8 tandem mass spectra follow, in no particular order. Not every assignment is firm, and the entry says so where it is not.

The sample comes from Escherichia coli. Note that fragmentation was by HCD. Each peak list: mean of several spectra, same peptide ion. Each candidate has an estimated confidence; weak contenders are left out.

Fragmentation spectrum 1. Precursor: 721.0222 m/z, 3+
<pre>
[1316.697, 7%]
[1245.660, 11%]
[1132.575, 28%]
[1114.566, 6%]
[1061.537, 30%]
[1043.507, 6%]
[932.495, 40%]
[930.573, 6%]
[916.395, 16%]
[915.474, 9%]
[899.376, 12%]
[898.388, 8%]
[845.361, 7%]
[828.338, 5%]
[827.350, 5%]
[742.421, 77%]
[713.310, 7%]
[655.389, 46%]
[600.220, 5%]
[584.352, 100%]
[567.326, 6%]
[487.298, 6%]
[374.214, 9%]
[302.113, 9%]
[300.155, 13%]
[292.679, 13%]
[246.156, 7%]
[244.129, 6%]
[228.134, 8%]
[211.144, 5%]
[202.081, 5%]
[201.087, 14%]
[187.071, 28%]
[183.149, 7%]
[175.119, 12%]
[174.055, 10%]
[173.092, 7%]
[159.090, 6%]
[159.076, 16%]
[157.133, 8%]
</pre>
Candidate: DALNSGDTAALAEW(+3.99)SAPIQAR (0.99)
Source protein: 5-methyltetrahydropteroyltriglutamate--homocysteine methyltransferase (metE, P25665); Protein positions: 361-381
Peak annotations: 584.352 [y5]; 742.421 [y7]; 655.389 [y6]; 932.495 [y8]; 1061.537 [y9]; 1132.575 [y10]; 187.071 [b2]; 159.076 [a2]; 916.395 [b10]; 201.087 [internal AE]; 292.679 [y5²⁺]; 300.155 [b3]; 899.376 [b10-NH3]; 175.119 [y1]; 1245.660 [y11]; 374.214 [y3]; 915.474 [y8-NH3]; 228.134 [internal LN]; 898.388 [b10-H2O]; 183.149 [internal PI-CO]; 173.092 [internal TA]; 1316.697 [y12]; 246.156 [y2]; 845.361 [b9]; 1114.566 [y10-H2O]; 244.129 [internal TAA]; 487.298 [y4]; 567.326 [y5-NH3]; 159.090 [imm W]; 211.144 [internal PI]; 828.338 [b9-NH3]; 202.081 [internal NS]; 827.350 [b9-H2O]

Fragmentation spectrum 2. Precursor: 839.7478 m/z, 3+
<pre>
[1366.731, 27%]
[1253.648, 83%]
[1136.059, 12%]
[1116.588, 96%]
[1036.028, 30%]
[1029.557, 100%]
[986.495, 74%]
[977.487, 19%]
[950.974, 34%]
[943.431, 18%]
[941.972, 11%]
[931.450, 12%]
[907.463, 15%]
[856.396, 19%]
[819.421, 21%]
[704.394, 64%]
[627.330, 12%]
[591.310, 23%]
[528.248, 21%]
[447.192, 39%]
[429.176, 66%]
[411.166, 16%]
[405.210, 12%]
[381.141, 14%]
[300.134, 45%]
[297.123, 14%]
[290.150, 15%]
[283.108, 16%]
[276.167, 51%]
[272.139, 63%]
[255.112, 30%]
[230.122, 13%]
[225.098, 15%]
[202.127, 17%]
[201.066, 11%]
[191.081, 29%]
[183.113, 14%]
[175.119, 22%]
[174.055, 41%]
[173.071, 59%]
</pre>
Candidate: DLW(+31.99)VASSC(+57.02)SLLHSPIDLSVETR (0.99)
Source protein: 5-methyltetrahydropteroyltriglutamate--homocysteine methyltransferase (metE, P25665); Protein positions: 316-337
Peak annotations: 1029.557 [y9]; 1116.588 [y10]; 1253.648 [y11]; 986.495 [y18²⁺]; 429.176 [b3-H2O]; 704.394 [y6]; 276.167 [y2]; 447.192 [b3]; 950.974 [y17²⁺]; 1036.028 [y19²⁺]; 1366.731 [y12]; 591.310 [y5]; 175.119 [y1]; 819.421 [y7]; 528.248 [b4-H2O]; 977.487 [y18-H2O²⁺]; 907.463 [y16²⁺]; 225.098 [internal HS]; 1136.059 [y20-H2O²⁺]; 405.210 [y3]; 627.330 [y11²⁺]; 941.972 [y17-H2O²⁺]

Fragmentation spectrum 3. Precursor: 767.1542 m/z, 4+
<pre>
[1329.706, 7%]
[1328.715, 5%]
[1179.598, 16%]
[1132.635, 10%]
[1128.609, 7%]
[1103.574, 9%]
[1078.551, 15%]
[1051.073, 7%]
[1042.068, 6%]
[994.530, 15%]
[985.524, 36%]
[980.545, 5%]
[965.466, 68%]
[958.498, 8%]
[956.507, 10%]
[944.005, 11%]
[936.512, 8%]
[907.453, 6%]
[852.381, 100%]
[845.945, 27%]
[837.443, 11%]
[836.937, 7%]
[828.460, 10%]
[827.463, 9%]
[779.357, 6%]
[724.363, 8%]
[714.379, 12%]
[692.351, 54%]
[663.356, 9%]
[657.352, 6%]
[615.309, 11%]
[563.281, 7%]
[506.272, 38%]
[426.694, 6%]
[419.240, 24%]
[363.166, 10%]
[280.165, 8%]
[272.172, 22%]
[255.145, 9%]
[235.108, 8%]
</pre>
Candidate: YAQSLTDKPVKGMLTGPVTILC(+57.02)WSFPR (0.99)
Source protein: 5-methyltetrahydropteroyltriglutamate--homocysteine methyltransferase (metE, P25665); Protein positions: 539-565
Peak annotations: 852.381 [y6]; 965.466 [y7]; 692.351 [y5]; 506.272 [y4]; 985.524 [b19-H2O²⁺]; 845.945 [b16²⁺]; 419.240 [y3]; 272.172 [y2]; 1179.598 [y9]; 994.530 [b19²⁺]; 1078.551 [y8]; 837.443 [b16-H2O²⁺ iso1]; 944.005 [b18²⁺]; 363.166 [b3]; 663.356 [b19³⁺]; 255.145 [y2-NH3]; 1103.574 [b10]; 235.108 [b2]; 836.937 [b16-H2O²⁺]; 1051.073 [b20²⁺]; 563.281 [b5]; 426.694 [y6²⁺]; 907.453 [b8]; 779.357 [b7]; 1042.068 [b20-H2O²⁺]

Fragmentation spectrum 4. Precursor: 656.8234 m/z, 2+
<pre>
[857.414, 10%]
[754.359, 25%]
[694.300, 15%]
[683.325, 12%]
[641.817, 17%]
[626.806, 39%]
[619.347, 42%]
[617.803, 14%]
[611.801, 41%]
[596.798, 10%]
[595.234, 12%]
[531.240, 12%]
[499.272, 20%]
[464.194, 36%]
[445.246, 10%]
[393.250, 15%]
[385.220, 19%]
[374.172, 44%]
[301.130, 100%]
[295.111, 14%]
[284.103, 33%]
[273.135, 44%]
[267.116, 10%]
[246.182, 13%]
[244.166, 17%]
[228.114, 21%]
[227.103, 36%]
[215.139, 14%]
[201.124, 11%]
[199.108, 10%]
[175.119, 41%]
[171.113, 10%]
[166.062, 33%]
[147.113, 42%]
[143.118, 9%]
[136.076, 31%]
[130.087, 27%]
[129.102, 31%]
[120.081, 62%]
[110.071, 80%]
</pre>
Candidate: YHYMVPEFVK (0.99)
Source protein: 5-methyltetrahydropteroyltriglutamate--homocysteine methyltransferase (metE, P25665); Protein positions: 123-132
Peak annotations: 301.130 [b2]; 110.071 [imm H]; 120.081 [imm F]; 374.172 [internal PEF]; 273.135 [a2]; 147.113 [y1]; 619.347 [y5]; 464.194 [b3]; 227.103 [internal PE]; 136.076 [imm Y]; 129.102 [y1-H2O]; 130.087 [y1-NH3]; 393.250 [y3]; 694.300 [b5]; 295.111 [internal YM]; 246.182 [y2]; 531.240 [internal HYMV]; 595.234 [b4]; 199.108 [internal PE-CO]; 267.116 [internal YM-CO]

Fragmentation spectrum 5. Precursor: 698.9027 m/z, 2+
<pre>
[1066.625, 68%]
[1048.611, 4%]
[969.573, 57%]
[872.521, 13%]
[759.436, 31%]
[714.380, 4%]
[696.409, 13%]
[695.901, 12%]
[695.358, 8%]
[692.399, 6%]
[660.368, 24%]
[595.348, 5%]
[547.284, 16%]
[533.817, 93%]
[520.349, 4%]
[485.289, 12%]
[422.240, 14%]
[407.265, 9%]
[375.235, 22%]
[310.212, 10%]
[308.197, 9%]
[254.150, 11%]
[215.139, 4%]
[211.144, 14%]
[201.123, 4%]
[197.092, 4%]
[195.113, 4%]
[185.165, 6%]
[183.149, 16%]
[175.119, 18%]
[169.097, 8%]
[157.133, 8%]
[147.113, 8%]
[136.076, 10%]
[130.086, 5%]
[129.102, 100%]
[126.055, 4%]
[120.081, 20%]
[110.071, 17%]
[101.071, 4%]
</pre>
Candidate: CVKPPIVIGDISR (0.99)
Source protein: 5-methyltetrahydropteroyltriglutamate--homocysteine methyltransferase (metE, P25665); Protein positions: 516-528
Peak annotations: 533.817 [y10²⁺]; 1066.625 [y10]; 969.573 [y9]; 759.436 [y7]; 660.368 [y6]; 375.235 [y3]; 175.119 [y1]; 183.149 [internal PI-CO]; 547.284 [y5]; 211.144 [internal PI]; 872.521 [y8]; 485.289 [y9²⁺]; 310.212 [internal PIV]; 407.265 [internal PPIV]; 308.197 [internal PPI]; 595.348 [internal PIVIGD]; 1048.611 [y10-H2O]; 520.349 [internal PPIVI]; 201.123 [internal IS]; 195.113 [internal PP]

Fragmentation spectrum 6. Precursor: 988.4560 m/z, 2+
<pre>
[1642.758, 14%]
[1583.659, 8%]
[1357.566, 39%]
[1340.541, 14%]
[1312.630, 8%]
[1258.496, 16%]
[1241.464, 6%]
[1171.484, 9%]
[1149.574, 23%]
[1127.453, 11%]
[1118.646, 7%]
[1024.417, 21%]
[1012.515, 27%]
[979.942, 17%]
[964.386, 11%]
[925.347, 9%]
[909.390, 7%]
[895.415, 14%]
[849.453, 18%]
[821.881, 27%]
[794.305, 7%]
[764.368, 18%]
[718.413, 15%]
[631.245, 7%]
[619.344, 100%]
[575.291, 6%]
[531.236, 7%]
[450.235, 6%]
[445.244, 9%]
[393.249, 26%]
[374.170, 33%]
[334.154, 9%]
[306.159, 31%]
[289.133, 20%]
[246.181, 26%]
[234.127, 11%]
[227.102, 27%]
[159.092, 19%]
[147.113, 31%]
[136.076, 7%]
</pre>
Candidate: WFNTN(+0.98)YHYMVPEFVK (0.55); alternatively WFN(+0.98)TNYHYMVPEFVK (0.45)
These differ only in where the modification sits.
Source protein: 5-methyltetrahydropteroyltriglutamate--homocysteine methyltransferase (metE, P25665); Protein positions: 118-132
Peak annotations for the leading candidate: 619.344 [y5]; 1357.566 [b10]; 374.170 [internal PEF]; 147.113 [y1]; 306.159 [a2]; 227.102 [internal PE]; 1012.515 [y8]; 821.881 [y13²⁺]; 246.181 [y2]; 393.249 [y3]; 1149.574 [y9]; 159.092 [imm W]; 849.453 [y7]; 979.942 [precursor-NH3²⁺]; 1258.496 [b9]; 718.413 [y6]; 1642.758 [y13]; 895.415 [y14²⁺]; 1340.541 [b10-NH3]; 964.386 [b7]; 1127.453 [b8]; 334.154 [b2]; 1312.630 [y10]; 1583.659 [b12]; 531.236 [b4-H2O]; 136.076 [imm Y]; 575.291 [y9²⁺]; 1241.464 [b9-NH3]

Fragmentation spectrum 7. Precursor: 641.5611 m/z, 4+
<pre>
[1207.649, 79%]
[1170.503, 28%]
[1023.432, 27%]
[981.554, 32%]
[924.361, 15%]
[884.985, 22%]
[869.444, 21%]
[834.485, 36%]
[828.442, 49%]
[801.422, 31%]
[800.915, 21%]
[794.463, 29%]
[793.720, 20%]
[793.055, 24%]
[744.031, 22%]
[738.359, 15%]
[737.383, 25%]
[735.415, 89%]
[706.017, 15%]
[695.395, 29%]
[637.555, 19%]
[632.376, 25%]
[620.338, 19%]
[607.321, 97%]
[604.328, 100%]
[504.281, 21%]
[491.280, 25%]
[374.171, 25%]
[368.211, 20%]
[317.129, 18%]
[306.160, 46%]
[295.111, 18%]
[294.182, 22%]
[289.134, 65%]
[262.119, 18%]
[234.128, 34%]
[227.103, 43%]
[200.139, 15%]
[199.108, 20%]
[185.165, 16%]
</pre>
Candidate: WFNTNYHYMVPEFVKGQQFK (0.99)
Source protein: 5-methyltetrahydropteroyltriglutamate--homocysteine methyltransferase (metE, P25665); Protein positions: 118-137
Peak annotations: 604.328 [y10²⁺]; 607.321 [y5]; 735.415 [y6]; 1207.649 [y10]; 306.160 [a2]; 227.103 [internal PE]; 834.485 [y7]; 234.128 [internal FN-CO]; 981.554 [y8]; 801.422 [y13²⁺ iso1]; 374.171 [internal PEF]; 491.280 [y8²⁺]; 793.055 [y19³⁺]; 744.031 [y18³⁺]; 294.182 [y2]; 800.915 [y13²⁺]; 869.444 [y14²⁺]; 504.281 [internal EFVK]; 199.108 [internal PE-CO]; 368.211 [y6²⁺]; 295.111 [internal YM]; 262.119 [internal FN]; 706.017 [y17³⁺]

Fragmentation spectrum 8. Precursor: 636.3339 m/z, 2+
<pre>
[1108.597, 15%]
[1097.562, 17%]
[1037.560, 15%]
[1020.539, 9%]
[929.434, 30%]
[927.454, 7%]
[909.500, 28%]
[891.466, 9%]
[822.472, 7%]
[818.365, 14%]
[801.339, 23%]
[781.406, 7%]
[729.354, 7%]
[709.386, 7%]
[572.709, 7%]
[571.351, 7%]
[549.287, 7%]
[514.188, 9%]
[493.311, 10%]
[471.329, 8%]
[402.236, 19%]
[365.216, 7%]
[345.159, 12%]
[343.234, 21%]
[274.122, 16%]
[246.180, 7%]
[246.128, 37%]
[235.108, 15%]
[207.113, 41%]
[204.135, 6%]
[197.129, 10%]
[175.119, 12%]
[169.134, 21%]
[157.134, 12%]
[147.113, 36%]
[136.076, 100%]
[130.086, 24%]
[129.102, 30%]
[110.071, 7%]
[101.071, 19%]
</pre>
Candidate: YAQSLTDKPVK plus a sodium ion in place of a proton (+21.982 Da), site not determined (0.99)
Source protein: 5-methyltetrahydropteroyltriglutamate--homocysteine methyltransferase (metE, P25665); Protein positions: 539-549
Peak annotations: 136.076 [imm Y]; 207.113 [a2]; 147.113 [y1]; 929.434 [b8]; 129.102 [y1-H2O]; 909.500 [y8]; 130.086 [y1-NH3]; 801.339 [b7]; 169.134 [internal PV-CO]; 343.234 [y3]; 101.071 [imm Q]; 235.108 [b2]; 1108.597 [y10]; 1037.560 [y9]; 345.159 [b3-H2O]; 197.129 [internal PV]; 1020.539 [y9-NH3]; 471.329 [y4]; 822.472 [y7]; 246.180 [y2]; 709.386 [y6]